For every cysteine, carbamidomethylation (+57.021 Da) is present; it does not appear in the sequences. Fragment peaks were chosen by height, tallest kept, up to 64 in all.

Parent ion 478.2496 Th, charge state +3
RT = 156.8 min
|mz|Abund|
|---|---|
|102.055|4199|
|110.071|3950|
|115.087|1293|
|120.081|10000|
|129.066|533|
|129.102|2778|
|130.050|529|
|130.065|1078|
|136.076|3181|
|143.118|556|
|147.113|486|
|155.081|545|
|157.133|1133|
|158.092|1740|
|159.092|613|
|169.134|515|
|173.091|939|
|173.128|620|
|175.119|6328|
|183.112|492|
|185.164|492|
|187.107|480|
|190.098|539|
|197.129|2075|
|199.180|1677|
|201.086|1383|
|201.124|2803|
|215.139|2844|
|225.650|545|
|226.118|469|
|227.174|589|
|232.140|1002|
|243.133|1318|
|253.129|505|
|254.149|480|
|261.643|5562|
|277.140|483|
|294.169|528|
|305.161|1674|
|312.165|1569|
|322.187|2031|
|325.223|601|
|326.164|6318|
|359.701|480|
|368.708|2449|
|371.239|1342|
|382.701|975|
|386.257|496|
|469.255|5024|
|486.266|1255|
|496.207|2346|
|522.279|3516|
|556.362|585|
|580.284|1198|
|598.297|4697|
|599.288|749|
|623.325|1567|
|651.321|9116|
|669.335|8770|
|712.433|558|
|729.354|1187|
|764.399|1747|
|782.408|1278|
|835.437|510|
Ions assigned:
mz,ion
120.081,imm F
651.321,b5
669.335,y5
175.119,y1
326.164,b5^2
261.643,b4^2
469.255,y3
598.297,y4
102.055,imm E
110.071,imm H
522.279,b4
215.139,internal EI-28
322.187,y2
764.399,b6
158.092,y1-17
305.161,y2-17
623.325,a5
201.086,internal AE
243.133,internal EI
580.284,y4-18
173.091,internal AE-28
294.169,b2
835.437,b7
253.129,b4-17^2
277.140,b2-17
Proposed peptides:
- HRLDEIAEFFR [99%]
Mods: none; Monoisotopic mass: 1431.7259 Da; Mass error: +0.7 ppm; Intensity explained: 68%; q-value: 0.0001; Residues whose order the peaks leave open: H1-R2, L3-D4

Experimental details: Enzyme used for proteolysis: trypsin. Measured on Q Exactive (HCD).